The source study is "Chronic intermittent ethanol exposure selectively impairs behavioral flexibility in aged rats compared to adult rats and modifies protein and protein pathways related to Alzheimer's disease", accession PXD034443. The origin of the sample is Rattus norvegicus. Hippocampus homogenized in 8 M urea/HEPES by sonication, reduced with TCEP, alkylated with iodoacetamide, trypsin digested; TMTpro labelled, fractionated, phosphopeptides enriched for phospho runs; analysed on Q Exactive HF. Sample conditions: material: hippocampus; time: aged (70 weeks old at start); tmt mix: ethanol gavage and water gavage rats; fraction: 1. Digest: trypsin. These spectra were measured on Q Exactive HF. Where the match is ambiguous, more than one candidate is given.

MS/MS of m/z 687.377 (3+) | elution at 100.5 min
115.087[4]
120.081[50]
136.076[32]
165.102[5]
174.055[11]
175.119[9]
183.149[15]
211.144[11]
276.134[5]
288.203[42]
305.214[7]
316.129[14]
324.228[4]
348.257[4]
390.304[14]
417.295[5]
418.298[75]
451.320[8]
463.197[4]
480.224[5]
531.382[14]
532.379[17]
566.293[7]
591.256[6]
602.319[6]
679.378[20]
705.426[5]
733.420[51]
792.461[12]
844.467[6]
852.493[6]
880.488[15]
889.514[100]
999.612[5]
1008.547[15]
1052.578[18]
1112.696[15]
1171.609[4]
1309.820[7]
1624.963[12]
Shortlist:
  (+304.21)-IPW(+31.99)FQYPIIYDIR, probability 90%
Formula: C95[13C]7H147N19[15N]2O24
Cleavages seen: 10 of 12
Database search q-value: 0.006
Protein: Prohibitin-2 (Phb2, Q5XIH7)
Taxon: Rattus norvegicus
Precursor neutral mass: 2059.109 Da
Residues whose order the peaks leave open: P2-W3, Y10-D11
Ions assigned: y1 (175.119) | y2 (288.203) | y4 (566.293) | y5 (679.378) | y6 (792.461) | y7 (889.514) | y8 (1052.578) | b1 (418.298) | b3 (733.420) | b4 (880.488) | b5 (1008.547) | b6 (1171.609) | a1 (390.304) | a3 (705.426) | a4 (852.493) | int(PI-28) (183.149) | int(PI) (211.144) | int(FQ) (276.134) | int(PW(+31.99)) (316.129) | int(PII) (324.228) | int(PW(+31.99)F) (463.197) | int(PW(+31.99)FQ) (591.256) | int(PIIYD) (602.319) | imm. F (120.081) | imm. Y (136.076) | tag ion (305.214)